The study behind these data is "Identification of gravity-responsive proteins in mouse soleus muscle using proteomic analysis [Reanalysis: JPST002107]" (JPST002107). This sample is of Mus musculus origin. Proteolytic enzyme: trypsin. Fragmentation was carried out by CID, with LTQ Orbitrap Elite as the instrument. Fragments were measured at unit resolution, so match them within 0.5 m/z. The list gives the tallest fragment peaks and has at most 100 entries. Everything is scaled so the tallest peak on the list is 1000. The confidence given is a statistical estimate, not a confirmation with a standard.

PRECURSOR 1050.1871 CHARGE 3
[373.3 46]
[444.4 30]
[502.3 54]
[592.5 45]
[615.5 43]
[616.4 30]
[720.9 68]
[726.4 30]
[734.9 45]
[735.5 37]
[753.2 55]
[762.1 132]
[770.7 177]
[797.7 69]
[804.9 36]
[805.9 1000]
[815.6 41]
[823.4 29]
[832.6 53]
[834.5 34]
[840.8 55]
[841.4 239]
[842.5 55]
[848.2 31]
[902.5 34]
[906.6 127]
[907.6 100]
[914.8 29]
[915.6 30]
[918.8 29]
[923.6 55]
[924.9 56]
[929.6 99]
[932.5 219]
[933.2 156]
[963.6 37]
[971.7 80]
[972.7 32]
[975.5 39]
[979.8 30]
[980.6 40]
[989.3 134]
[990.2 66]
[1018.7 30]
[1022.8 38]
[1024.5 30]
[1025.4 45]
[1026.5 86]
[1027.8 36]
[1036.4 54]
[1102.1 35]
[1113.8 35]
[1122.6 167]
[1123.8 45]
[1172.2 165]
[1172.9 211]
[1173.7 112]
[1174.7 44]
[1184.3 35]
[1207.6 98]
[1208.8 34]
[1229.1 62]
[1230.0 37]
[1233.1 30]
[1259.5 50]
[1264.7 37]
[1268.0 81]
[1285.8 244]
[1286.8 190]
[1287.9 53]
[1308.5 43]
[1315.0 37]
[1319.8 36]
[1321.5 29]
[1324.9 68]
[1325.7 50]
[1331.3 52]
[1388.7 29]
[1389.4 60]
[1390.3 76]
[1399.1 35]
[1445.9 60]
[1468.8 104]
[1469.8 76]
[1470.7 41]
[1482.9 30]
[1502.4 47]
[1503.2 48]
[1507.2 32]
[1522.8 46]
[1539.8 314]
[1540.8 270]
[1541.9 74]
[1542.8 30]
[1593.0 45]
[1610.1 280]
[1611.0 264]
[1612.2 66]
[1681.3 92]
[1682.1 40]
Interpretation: YGK(+57.02)DATNVGDEGGFAPNILENNEALELLK
Match confidence: 35%
Runners-up: (+57.02)-YGKDATNVGDEGGFAPNILENNEALELLK, probability 25%; YGKD(+57.02)ATNVGDEGGFAPNILENNEALELLK, probability 10%
Positional isomers that this scan does not fully resolve.
Observed mass: 3147.539 Da
Fragment matches (first sequence): 592.5 -> b5; 615.5 -> y5; 770.7 -> b15 2+; 805.9 -> y14 2+; 815.6 -> y7; 841.4 -> y15 2+; 906.6 -> b8; 914.8 -> y16 2+; 929.6 -> y8; 932.5 -> b18 2+; 963.6 -> b9; 971.7 -> y18 2+; 989.3 -> b19 2+; 1172.9 -> y10; 1173.7 -> y10 isotope; 1207.6 -> b11; 1208.8 -> b11 isotope; 1264.7 -> b12; 1268.0 -> b24 2+; 1285.8 -> y11; 1286.8 -> y11 isotope; 1468.8 -> b14; 1469.8 -> b14 isotope; 1522.8 -> b15-NH3; 1539.8 -> b15; 1540.8 -> b15 isotope; 1610.1 -> y14; 1611.0 -> y14 isotope